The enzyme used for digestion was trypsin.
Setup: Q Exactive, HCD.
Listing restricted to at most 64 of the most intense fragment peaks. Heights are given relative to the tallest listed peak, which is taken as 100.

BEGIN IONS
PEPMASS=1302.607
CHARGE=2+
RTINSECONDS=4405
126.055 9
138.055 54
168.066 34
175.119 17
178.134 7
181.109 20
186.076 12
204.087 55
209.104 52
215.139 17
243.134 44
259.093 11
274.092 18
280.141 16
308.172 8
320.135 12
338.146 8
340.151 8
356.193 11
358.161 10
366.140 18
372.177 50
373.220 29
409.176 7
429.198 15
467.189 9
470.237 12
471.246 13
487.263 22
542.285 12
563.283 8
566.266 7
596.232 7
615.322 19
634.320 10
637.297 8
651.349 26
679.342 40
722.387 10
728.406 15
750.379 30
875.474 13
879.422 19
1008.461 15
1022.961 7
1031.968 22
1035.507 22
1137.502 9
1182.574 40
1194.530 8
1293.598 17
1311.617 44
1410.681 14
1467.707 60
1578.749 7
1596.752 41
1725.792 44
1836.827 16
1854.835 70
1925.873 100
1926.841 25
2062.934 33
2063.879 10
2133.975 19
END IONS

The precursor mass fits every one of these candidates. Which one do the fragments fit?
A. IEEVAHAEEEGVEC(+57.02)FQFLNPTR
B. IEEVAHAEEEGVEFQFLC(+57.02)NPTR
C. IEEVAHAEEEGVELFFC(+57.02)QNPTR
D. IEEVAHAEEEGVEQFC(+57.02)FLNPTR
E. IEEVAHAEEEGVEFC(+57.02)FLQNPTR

E

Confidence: confident, 99%
Peak assignments: y_16 (1925.87), y_15 (1854.84), y_12 (1467.71), int. AH (209.10), b_3 (372.18), y_10 (1311.62), y_14 (1725.79), b_2 (243.13), y_13 (1596.75), b_6 (679.34), y_9 (1182.57), y_17 (2062.93), b_7 (750.38), y_3 (373.22), a_6 (651.35), y_4 (487.26), y_17^2 (1031.97), y_8 (1035.51), int. AH-CO (181.11), y_5 (615.32), b_8 (879.42), y_18 (2133.98), b_12 (1293.60), a_2 (215.14), y_1 (175.12), int. AHA (280.14), y_15-H2O (1836.83), y_6 (728.41), b_9 (1008.46), int. EEVA (429.20), y_11 (1410.68), b_4 (471.25), y_7 (875.47), int. HAE-H2O (320.14), b_5 (542.29), y_4-NH3 (470.24), y_3-NH3 (356.19), int. EE (259.09), a_7 (722.39), int. EEV (358.16), b_10 (1137.50), int. HAEE (467.19), int. HAE (338.15), int. EEV-H2O (340.15), b_11 (1194.53), int. VAH (308.17), y_17-H2O^2 (1022.96), y_13-H2O (1578.75)